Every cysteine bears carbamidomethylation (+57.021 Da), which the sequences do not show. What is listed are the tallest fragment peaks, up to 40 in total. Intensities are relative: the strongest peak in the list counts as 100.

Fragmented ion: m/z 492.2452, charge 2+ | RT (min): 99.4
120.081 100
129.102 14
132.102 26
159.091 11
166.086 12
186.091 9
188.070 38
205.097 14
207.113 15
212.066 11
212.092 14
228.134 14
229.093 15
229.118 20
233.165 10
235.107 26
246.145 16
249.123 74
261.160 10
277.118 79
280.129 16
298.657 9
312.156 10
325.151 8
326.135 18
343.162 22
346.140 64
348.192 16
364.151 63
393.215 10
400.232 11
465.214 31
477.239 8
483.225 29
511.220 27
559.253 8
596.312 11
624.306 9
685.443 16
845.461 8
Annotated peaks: 120.081 -> immonium F | 132.102 -> y1 | 207.113 -> SF-CO internal | 228.134 -> y2-H2O | 229.093 -> NN internal | 229.118 -> y2-NH3 | 233.165 -> FI-CO internal | 235.107 -> SF internal | 246.145 -> y2 | 249.123 -> a2 | 261.160 -> FI internal | 277.118 -> b2 | 343.162 -> y3-NH3 | 346.140 -> b3-H2O | 348.192 -> SFI internal | 364.151 -> b3 | 483.225 -> a4 | 511.220 -> b4 | 596.312 -> a5 | 624.306 -> b5
Interpretation: FESFINNL - 0.99
Mods: none
Molecular formula: C46H66N10O14
Calculated mass: 982.4760 Da
Mass error: -0.2 ppm
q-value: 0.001
Source protein: Keratin, type II cytoskeletal 1 (KRT1, P04264)
Organism: Homo sapiens
Neutral mass: 982.476 Da
Order not fixed by the main ion series: F1-E2

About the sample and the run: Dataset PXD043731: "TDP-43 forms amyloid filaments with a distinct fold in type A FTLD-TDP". This sample is of Homo sapiens origin. The study determines cryo-EM structures of assembled TDP-43 filaments from prefrontal cortex of individuals with type A FTLD-TDP. Mass spectrometry of the sarkosyl-insoluble, pronase-treated filament fraction was used to identify post-translational modifications of assembled TDP-43. The two runs are STAGE-tip fractions of chymotryptic digests; there is no control group. The digest was prepared with chymotrypsin. Setup: Orbitrap Eclipse, HCD.